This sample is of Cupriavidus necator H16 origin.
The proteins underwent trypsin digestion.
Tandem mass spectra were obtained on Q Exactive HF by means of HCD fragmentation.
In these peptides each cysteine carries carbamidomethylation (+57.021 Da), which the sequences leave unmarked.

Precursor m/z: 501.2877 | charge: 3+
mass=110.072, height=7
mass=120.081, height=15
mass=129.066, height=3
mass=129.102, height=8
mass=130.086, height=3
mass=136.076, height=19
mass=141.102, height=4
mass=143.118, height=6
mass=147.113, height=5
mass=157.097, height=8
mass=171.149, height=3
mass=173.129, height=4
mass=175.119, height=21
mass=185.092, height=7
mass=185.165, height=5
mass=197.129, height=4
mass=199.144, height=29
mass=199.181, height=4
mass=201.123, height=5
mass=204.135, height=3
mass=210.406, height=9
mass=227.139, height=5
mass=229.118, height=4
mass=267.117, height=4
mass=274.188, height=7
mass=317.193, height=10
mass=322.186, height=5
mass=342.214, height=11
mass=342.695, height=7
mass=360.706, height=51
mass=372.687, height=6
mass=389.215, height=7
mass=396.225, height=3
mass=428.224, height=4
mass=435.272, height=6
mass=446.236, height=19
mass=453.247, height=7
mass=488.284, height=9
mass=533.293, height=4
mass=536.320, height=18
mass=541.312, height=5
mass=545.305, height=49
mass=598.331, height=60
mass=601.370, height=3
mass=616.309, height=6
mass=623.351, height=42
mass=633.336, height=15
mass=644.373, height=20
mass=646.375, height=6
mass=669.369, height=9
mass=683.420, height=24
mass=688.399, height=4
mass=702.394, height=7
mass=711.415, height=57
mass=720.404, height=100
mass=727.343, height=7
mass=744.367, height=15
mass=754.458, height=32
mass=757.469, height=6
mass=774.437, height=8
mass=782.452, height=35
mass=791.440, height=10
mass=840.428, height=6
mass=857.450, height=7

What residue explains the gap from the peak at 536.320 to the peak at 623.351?
Observed 87.031, residue mass 87.032, matched to serine (S).

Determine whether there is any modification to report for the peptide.
Negative.

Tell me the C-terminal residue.
R, that is, arginine.

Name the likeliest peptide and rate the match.
* AREALGLAPSTLFR: 99%

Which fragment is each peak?
720.404: y6, 598.331: b6, 711.415: b7, 360.706: y6^2, 623.351: y5, 782.452: b8, 754.458: a8, 683.420: a7, 175.119: y1, 536.320: y4, 120.081: imm(F), 791.440: y7, 157.097: internal PS-CO, 185.092: internal PS, 702.394: y6-H2O, 435.272: y3, 541.312: b5, 322.186: y2, 428.224: b4, 396.225: y7^2
Probable second peptide in the scan: LPAGNYQLVVEAAR (3+), giving 317.193: y3, 446.236: y4, 453.247: b5, 545.305: y5, 616.309: b6, 644.373: y6, 744.367: b7, 857.450: b8